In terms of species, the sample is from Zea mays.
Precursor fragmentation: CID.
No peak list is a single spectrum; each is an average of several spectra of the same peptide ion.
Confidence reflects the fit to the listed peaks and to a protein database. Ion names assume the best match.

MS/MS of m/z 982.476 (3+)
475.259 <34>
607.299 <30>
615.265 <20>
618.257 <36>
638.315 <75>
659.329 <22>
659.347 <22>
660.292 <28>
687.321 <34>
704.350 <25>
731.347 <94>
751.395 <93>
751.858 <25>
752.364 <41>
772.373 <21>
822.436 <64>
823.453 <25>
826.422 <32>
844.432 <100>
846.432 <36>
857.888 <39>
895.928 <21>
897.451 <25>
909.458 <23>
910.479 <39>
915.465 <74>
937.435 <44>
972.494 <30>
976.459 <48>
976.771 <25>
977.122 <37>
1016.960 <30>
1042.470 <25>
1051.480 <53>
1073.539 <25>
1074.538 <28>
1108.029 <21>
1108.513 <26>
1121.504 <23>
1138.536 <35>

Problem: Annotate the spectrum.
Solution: 844.432 b8, 731.347 b7, 751.395 y6, 638.315 y5, 915.465 b9, 822.436 y7, 1051.480 y21²⁺, 976.459 parent-H2O³⁺, 857.888 y16²⁺, 977.122 parent-NH3³⁺ M+1, 618.257 b6, 1138.536 y10, 475.259 y4, 826.422 b8-H2O, 972.494 b10, 1074.538 b11 M+1, 1108.513 y22²⁺ M+1, 897.451 b9-H2O, 1042.470 y21-H2O²⁺, 976.771 parent-NH3³⁺, 823.453 y7 M+1, 1073.539 b11, 909.458 y8, 1121.504 y10-NH3, 1108.029 y22²⁺

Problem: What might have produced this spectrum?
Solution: VSTSQDILAGTSAN[Deamidated]GVASFDNSALYQTAR - 0.90